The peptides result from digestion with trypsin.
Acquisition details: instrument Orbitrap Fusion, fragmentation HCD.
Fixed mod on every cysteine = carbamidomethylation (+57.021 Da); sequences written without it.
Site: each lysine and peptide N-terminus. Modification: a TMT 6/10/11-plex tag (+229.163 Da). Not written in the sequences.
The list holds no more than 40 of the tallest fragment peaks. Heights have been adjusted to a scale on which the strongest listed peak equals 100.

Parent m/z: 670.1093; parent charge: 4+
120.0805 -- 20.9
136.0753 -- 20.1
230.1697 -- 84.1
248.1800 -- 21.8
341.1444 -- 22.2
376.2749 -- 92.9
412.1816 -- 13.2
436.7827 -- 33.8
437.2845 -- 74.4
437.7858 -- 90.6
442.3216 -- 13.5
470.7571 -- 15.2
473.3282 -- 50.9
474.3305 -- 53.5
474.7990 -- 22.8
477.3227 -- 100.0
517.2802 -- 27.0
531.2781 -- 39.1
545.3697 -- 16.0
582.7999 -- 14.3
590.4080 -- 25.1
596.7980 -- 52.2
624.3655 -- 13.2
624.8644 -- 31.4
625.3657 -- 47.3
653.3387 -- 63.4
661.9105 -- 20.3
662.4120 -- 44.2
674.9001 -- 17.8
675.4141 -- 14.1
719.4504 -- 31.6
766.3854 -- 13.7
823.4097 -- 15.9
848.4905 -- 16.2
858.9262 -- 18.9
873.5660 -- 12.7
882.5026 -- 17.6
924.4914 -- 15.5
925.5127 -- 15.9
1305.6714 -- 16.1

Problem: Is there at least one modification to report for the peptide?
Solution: Modifications to report: none.

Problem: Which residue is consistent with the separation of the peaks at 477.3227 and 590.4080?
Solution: It works out to 113.0853, which fits leucine or isoleucine (L/I) (residue mass 113.0841).

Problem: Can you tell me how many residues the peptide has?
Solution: It contains 19 residues.

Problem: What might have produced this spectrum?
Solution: CIVGHQHMIPENALEEITK (0.99)

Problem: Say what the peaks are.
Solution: y_1 = 376.2749, y_2 = 477.3227, y_3 = 590.4080, y_4 = 719.4504, y_5 = 848.4905, b_6 = 924.4914, b_7^2+ = 531.2781, b_8^2+ = 596.7980, b_9 = 1305.6714, b_9^2+ = 653.3387, b_11^2+ = 766.3854, b_12^2+ = 823.4097, b_13^2+ = 858.9262, int PEN = 341.1444, int PENA = 412.1816, cleaved tag = 230.1697